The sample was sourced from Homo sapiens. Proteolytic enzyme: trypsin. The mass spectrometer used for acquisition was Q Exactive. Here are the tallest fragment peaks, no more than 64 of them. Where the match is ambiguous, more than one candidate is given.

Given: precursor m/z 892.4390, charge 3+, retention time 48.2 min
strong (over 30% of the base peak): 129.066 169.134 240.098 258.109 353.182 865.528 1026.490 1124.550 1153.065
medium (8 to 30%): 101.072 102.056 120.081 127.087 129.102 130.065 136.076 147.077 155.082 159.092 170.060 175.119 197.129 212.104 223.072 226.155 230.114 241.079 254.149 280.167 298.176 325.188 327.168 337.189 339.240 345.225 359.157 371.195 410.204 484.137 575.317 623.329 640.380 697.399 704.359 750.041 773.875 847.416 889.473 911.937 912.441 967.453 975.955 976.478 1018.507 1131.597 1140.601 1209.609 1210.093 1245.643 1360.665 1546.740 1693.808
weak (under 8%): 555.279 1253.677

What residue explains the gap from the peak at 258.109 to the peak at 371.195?
Between the peaks lies a gap of 113.086, matching leucine or isoleucine (L/I), for which the residue mass is 113.084.

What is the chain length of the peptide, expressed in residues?
22 amino acid residues.

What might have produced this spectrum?
EQLGPVTQEFWDNLEK[Carbamidomethyl]ETEGLR, 85%

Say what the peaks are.
m/z 101.07: imm Q
m/z 102.06: a1
m/z 120.08: imm F
m/z 127.09: GP-CO internal
m/z 155.08: GP internal
m/z 159.09: imm W
m/z 169.13: PV-CO internal
m/z 175.12: y1
m/z 197.13: PV internal
m/z 230.11: a2
m/z 240.10: b2-H2O
m/z 241.08: b2-NH3
m/z 254.15: GPV internal
m/z 258.11: b2
m/z 280.17: PVT-H2O internal
m/z 298.18: PVT internal
m/z 345.23: y3
m/z 353.18: b3-H2O
m/z 359.16: TQE internal
m/z 371.20: b3
m/z 410.20: b4-H2O
m/z 555.28: PVTQE internal
m/z 575.32: y5
m/z 623.33: y10^2
m/z 704.36: y6
m/z 773.88: y12^2
m/z 847.42: y13^2
m/z 889.47: y7
m/z 911.94: y14^2
m/z 912.44: y14^2 iso1
m/z 967.45: y15-NH3^2
m/z 975.96: y15^2
m/z 1018.51: y8
m/z 1026.49: y16^2
m/z 1124.55: y18^2
m/z 1131.60: y9
m/z 1153.07: y19^2
m/z 1209.61: y20^2
m/z 1245.64: y10
m/z 1360.67: y11
m/z 1546.74: y12
m/z 1693.81: y13

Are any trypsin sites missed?
Missed cleavages: none.